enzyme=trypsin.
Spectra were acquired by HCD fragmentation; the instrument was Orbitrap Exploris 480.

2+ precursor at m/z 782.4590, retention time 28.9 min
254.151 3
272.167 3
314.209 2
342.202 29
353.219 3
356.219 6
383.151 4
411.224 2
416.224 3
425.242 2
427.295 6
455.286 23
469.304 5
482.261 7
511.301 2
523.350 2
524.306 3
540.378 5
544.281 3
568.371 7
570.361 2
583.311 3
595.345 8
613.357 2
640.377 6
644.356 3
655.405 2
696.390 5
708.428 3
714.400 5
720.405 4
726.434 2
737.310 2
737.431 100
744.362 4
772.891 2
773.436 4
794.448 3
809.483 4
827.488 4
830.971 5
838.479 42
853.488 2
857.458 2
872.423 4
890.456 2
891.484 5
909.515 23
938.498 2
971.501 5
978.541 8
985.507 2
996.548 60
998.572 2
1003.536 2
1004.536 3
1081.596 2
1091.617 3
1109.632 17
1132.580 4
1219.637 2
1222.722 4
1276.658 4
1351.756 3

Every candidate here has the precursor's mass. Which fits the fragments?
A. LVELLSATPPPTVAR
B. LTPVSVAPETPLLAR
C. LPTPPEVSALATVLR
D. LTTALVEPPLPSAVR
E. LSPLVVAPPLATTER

Answer: A
Ion matches (b and y): 14 for A, 0 for B, 0 for C, 0 for D and 0 for E.

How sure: very strong
Ion assignments: 737.431 is y7+; 996.548 is y10+; 838.479 is y8+; 342.202 is b3+; 909.515 is y9+; 455.286 is b4+; 1109.632 is y11+; 978.541 is y10-H2O+; 568.371 is b5+; 356.219 is ELL internal; 640.377 is y6+; 427.295 is a4+; 540.378 is a5+; 827.488 is b8+; 1222.722 is y12+; 720.405 is y7-NH3+; 809.483 is b8-H2O+; 1351.756 is y13+; 1091.617 is y11-H2O+; 708.428 is b7-H2O+; 726.434 is b7+; 655.405 is b6+; 314.209 is a3+